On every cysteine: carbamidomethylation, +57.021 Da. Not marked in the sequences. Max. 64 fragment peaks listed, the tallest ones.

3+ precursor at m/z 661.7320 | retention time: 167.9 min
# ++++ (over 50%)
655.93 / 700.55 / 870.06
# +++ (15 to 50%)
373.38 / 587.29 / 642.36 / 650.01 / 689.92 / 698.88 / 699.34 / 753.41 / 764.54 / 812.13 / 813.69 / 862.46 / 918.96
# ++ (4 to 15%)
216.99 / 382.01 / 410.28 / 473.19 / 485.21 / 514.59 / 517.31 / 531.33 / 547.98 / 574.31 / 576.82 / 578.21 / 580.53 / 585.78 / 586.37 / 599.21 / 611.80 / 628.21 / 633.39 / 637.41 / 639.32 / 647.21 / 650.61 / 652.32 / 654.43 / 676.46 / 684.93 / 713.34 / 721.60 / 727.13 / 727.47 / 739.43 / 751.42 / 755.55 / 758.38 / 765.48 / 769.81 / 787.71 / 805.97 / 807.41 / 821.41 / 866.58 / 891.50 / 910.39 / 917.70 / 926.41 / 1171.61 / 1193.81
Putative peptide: MIQGTTEKPALLIIDLVK
Confidence: secure, 99%
Could also be: none
Modified residues: none | Formula: C90H159N21O26S | Theoretical neutral mass: 1982.1486 Da | Mass error: +12.9 ppm | Matched intensity: 48% | Bond coverage: 10 of 17 | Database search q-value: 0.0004 | Protein's organism: Desulfococcus multivorans | Order not fixed by the main ion series: M1-I2, G4-T5, E7-K8, P9-L11, D15-V17
Peak assignments: 700.55 is y6 | 655.93 is precursor-H2O 3+ | 587.29 is y5 | 642.36 is b12 2+ | 698.88 is b13 2+ | 918.96 is b17 2+ | 689.92 is b13-H2O 2+ | 813.69 is y7 | 373.38 is b3 | 805.97 is y15 2+ | 580.53 is y16 3+ | 755.55 is b14 2+ | 727.13 is y13 2+ | 547.98 is y10 2+ | 585.78 is b11 2+ | 676.46 is y12 2+ | 531.33 is b5 | 917.70 is y17-H2O 2+ | 633.39 is b12-H2O 2+

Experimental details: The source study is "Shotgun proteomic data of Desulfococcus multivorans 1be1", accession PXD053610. Origin (species): Desulfococcus multivorans DSM 2059. Proteogenomic study of how Desulfobacteraceae sulfate-reducing bacteria achieve nutritional versatility. Desulfococcus multivorans 1be1 was grown on many single substrates (17 conditions), and whole-cell soluble proteomes from three biological replicates per substrate were profiled by shotgun LC-MS/MS to find substrate-specific and constitutive proteins. Experimental condition: strain: 1be1 (DSM 2059); material: cells; extract: whole-cell lysate, tryptic digest (soluble proteins, shotgun). Proteins were digested with trypsin. MS instrument: Bruker Daltonics amaZon series. Low-resolution MS/MS; allow 0.5 m/z on fragment masses.